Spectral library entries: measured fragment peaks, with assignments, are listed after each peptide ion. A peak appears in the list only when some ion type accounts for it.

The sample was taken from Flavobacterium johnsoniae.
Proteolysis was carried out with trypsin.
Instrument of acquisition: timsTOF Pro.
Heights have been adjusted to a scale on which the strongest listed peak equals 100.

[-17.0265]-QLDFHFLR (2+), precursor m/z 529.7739
197.125 3 a2+
286.666 7 y4++
288.199 6 y2+
340.149 7 b3+
360.208 3 y5++
400.163 4 DFH internal
417.717 7 y6++
432.205 4 FHF internal
435.275 19 y3+
474.260 2 y7++
520.771 6 precursor-H2O++
555.304 3 y4-NH3+
572.328 25 y4+
596.281 14 a5+
624.276 11 b5+
719.403 13 y5+
743.353 2 a6+
771.346 1 b6+
834.419 7 y6+
884.425 3 b7+
1058.540 100 precursor+
Confidence: 0.99

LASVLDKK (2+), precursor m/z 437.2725
272.159 10 b3+
275.203 38 y2+
357.212 10 LDK internal
371.227 7 b4+
390.231 12 y3+
503.318 23 y4+
602.379 18 y5+
689.419 100 y6+
742.440 18 y7-H2O+
760.455 93 y7+
Confidence: 0.99

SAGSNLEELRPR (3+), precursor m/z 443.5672
272.175 11 y2+
315.165 7 SNL internal
513.798 15 y8++
524.322 7 y4-NH3+
548.797 9 y9-NH3++
557.304 42 y9++
576.815 12 y10-H2O++
585.812 100 y10++
670.402 16 y5+
782.414 11 y6-NH3+
912.525 50 y7+
1113.600 86 y9+
1241.664 64 y11+
Confidence: 0.99

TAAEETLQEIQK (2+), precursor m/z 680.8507
258.143 10 y2-NH3+
275.170 33 y2+
343.194 32 TLQ internal
485.764 12 y8-H2O++
502.215 26 b5+
517.297 17 y4+
603.264 26 b6+
628.327 9 y5-NH3+
645.354 54 y5+
671.852 13 precursor-H2O++
758.437 100 y6+
816.414 10 a8+
844.412 21 b8+
859.490 75 y7+
988.532 95 y8+
1117.570 55 y9+
1170.589 13 y10-H2O+
1188.608 34 y10+
1189.621 50 y10+ 13C
1259.648 10 y11+
Confidence: 0.99